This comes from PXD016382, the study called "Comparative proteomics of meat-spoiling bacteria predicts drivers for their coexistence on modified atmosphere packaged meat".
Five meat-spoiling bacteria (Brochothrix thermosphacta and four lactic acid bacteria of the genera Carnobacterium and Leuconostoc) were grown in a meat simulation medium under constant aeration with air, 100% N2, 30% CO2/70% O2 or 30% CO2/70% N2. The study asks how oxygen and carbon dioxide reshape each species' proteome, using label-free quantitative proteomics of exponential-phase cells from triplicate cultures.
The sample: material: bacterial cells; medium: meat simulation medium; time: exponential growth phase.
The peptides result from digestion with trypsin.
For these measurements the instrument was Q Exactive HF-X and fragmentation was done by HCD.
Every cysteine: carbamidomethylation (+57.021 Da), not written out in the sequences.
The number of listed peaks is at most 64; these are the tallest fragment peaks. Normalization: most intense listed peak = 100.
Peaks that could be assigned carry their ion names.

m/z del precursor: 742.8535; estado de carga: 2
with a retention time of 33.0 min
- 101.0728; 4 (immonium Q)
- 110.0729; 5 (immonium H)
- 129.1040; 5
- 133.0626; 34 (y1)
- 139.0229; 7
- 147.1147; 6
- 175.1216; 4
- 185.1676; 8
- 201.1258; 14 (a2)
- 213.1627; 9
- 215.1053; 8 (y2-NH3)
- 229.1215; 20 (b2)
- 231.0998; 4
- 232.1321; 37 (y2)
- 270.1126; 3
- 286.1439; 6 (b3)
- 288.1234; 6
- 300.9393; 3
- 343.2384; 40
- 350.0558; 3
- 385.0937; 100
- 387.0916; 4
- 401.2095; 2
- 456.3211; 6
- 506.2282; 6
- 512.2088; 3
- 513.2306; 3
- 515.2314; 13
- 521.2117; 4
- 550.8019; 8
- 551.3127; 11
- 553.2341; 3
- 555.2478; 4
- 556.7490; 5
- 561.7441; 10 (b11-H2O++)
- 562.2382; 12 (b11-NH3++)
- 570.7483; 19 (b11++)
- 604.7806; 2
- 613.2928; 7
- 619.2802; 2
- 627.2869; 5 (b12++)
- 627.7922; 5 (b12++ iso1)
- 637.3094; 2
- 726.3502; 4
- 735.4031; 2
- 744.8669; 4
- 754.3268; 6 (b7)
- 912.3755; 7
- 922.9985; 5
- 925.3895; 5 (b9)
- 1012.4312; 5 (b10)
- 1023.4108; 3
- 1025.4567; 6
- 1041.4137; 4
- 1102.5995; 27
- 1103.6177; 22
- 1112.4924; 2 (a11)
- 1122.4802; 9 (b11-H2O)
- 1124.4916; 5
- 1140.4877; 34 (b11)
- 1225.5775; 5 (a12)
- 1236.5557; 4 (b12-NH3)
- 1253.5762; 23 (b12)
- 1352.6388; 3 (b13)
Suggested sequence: VEGMEAHGNSQIVN 99%
Modified residues: none; Molecular formula: C60H97N19O23S; Intensity explained: 43%; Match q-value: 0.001; Order taken from the database: V1-E2, M4-H7, G8-N9